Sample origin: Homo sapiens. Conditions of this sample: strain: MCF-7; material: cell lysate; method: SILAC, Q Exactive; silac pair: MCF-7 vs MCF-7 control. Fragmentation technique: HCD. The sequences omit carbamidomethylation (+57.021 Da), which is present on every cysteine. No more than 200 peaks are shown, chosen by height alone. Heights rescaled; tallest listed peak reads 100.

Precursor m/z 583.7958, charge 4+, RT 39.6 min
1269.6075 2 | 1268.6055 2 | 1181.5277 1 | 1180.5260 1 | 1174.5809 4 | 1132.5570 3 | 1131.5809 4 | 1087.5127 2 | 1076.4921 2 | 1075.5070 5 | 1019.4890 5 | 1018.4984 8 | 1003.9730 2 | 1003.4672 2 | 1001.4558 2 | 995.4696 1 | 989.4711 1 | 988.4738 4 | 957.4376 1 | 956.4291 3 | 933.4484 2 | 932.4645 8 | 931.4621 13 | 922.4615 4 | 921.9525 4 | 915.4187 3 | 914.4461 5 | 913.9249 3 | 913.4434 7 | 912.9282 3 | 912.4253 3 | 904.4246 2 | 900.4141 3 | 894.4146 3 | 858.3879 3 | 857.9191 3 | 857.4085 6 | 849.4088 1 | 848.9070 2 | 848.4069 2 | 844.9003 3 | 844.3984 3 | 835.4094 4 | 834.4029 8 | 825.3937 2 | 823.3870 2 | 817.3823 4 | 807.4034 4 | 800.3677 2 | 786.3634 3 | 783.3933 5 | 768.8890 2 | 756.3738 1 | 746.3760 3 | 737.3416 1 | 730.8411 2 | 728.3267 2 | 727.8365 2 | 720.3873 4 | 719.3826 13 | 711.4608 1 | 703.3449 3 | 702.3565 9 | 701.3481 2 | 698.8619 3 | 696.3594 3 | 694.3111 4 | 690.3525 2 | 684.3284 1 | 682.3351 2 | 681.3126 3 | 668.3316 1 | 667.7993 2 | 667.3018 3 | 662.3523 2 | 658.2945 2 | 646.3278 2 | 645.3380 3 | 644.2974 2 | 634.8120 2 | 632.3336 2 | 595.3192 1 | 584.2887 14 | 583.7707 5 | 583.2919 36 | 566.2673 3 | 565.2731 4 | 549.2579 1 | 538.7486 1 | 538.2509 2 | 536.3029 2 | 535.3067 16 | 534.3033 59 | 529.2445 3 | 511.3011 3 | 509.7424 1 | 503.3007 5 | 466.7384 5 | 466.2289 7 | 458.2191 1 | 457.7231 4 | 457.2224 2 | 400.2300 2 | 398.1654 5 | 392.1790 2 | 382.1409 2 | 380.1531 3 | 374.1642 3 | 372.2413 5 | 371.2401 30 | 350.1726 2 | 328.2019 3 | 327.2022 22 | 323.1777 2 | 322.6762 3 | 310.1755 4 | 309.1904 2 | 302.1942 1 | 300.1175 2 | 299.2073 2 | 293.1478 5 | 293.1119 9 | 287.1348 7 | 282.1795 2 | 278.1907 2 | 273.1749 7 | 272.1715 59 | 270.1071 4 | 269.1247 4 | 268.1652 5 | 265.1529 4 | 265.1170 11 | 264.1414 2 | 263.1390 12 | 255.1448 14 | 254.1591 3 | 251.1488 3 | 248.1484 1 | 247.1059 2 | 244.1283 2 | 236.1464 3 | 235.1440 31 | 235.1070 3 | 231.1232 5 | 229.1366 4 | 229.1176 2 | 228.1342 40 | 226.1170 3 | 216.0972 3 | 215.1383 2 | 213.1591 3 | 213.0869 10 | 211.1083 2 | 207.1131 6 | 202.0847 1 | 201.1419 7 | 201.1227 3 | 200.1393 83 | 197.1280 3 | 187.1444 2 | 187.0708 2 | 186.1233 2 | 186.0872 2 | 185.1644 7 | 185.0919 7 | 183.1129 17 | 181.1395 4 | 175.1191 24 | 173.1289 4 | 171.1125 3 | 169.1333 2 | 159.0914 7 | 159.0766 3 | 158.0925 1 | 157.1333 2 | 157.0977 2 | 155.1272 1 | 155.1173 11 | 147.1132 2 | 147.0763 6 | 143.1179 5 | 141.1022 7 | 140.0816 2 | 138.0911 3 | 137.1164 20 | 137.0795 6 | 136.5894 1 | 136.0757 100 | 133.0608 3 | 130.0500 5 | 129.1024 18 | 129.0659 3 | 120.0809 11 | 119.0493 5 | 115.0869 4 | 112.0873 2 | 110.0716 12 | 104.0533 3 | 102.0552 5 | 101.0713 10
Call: NLVYETTDKHLSPDGQYVPR
Certainty: 0.99
Modifications: none
Formula: C103H158N28O34
Matched intensity: 61%
Bond coverage: 12 of 19
Source protein: Anterior gradient protein 2 homolog (AGR2, O95994)
Protein positions: 108-127
Precursor neutral mass: 2331.154 Da
Residues whose order the peaks leave open: N1-L2, E5-H10, G15-Q16
Fragment assignments:
ion	m/z
imm. Q	101.0713
imm. E	102.0552
imm. H	110.0716
imm. R-NH3	112.0873
imm. Y	136.0757
y(2)++	136.5894
imm. Y M+1	137.0795
int. SP-CO	157.0977
y(1)-NH3	158.0925
int. VP-CO	169.1333
int. LS-CO	173.1289
y(1)	175.1191
int. LS-H2O	183.1129
int. SP	185.0919
int. LV-CO	185.1644
int. GQ	186.0872
y(3)++	186.1233
int. VP	197.1280
a(2)	200.1393
int. LS	201.1227
a(2) M+1	201.1419
b(2)-NH3	211.1083
int. PD	213.0869
int. LV	213.1591
b(2)	228.1342
b(2) M+1	229.1366
int. VY-CO	235.1440
int. VY-CO M+1	236.1464
int. DK	244.1283
int. HL	251.1488
y(2)-H2O	254.1591
y(2)-NH3	255.1448
int. VY	263.1390
int. VY M+1	264.1414
int. YE-CO	265.1170
int. PDG	270.1071
y(2)	272.1715
y(2) M+1	273.1749
int. YE	293.1119
a(3)	299.2073
int. SPD	300.1175
b(3)-H2O	309.1904
b(3)-NH3	310.1755
b(3)	327.2022
y(3)	371.2401
y(3) M+1	372.2413
int. VYE	392.1790
int. PDGQ	398.1654
y(8)-NH3++	457.7231
y(4)	534.3033
y(4) M+1	535.3067
y(5)-NH3	645.3380
y(12)-NH3++	690.3525
b(12)++	701.3481
y(6)	719.3826
y(6) M+1	720.3873
y(7)-NH3	817.3823
y(7)	834.4029
y(7) M+1	835.4094
y(16)++	921.9525
y(16)++ M+1	922.4615
y(8)	931.4621
y(8) M+1	932.4645
y(9)	1018.4984
y(10)	1131.5809